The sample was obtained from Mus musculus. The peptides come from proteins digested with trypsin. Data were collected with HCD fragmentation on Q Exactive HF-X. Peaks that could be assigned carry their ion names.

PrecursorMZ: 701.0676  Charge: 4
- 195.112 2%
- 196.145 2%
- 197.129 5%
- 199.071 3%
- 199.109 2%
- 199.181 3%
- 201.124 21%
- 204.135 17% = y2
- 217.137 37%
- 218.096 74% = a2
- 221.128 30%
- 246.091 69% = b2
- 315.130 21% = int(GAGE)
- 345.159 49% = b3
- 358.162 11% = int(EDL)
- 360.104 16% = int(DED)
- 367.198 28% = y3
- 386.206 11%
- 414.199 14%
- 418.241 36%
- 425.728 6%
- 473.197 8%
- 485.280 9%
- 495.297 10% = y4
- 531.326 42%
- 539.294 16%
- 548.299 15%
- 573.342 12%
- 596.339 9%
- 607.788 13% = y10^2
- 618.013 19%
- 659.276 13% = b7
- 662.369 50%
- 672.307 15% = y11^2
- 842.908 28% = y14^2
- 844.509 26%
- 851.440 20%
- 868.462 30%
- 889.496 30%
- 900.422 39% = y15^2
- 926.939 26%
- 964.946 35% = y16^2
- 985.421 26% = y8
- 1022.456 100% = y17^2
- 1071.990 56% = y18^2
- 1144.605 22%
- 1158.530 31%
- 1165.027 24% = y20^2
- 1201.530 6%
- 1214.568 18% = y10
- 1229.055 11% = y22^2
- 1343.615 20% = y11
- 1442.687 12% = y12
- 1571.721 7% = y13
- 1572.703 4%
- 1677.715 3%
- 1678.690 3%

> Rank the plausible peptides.
NMVGAGEVDEDLEVETKEECEKYGK - near certain

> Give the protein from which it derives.
Splicing factor 45 (Rbm17, Q8JZX4), residues 315 to 339.